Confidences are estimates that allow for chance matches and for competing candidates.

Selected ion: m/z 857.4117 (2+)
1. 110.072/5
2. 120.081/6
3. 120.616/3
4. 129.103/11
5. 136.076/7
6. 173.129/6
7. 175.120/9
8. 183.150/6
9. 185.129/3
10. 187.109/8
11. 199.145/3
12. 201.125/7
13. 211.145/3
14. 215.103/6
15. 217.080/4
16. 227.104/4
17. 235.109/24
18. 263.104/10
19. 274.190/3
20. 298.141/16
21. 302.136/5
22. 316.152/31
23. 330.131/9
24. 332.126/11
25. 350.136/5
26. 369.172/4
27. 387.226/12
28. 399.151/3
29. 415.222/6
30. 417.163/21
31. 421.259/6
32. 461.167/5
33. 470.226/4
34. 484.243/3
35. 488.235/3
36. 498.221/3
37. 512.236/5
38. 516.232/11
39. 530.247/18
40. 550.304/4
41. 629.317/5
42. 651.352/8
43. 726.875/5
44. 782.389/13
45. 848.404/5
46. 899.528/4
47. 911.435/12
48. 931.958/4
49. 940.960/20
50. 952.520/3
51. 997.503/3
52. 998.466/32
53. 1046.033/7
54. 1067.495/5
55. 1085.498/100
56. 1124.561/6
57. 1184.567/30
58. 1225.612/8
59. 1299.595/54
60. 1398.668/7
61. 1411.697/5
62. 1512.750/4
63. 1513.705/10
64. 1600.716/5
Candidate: ISDVDVSSEMTEFVR, near certain, 99%
Modified residues: none | Elemental formula: C72H116N18O28S | Monoisotopic mass: 1712.7927 Da | Precursor mass error: +9.4 ppm | Intensity explained: 69% | Backbone bonds with an ion: 14 of 14 | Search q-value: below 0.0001 | From protein: Flagellin (DVU_2444, Q729A8) | Residues the ladder does not order: none
Interpreted peaks: y9 = 1085.498, y11 = 1299.595, y8 = 998.466, b3 = 316.152, y10 = 1184.567, SDVD internal = 417.163, b5 = 530.247, b3-H2O = 298.141, y6 = 782.389, a4 = 387.226, y7 = 911.435, y13 = 1513.705, y1 = 175.120, DVD internal = 330.131, VS internal = 187.109, y5 = 651.352, y12 = 1398.668, b2 = 201.125, b4 = 415.222, y3 = 421.259, a2 = 173.129, Imm-F = 120.081, DV internal = 215.103, b5-H2O = 512.236, y9-H2O = 1067.495, SDV internal = 302.136, y14 = 1600.716, prec-H2O(2+) = 848.404, b6 = 629.317, y4 = 550.304, y2 = 274.190

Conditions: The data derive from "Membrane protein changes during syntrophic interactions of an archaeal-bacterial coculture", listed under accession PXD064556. Organisms in this study: Nitratidesulfovibrio vulgaris str. Hildenborough and Methanococcus maripaludis S2. Experimental condition: material: whole cells; medium: CCMA medium, anaerobic, 37 °C; time: stationary phase. Protease used: trypsin. Spectra were recorded on Orbitrap Exploris 480 using HCD fragmentation.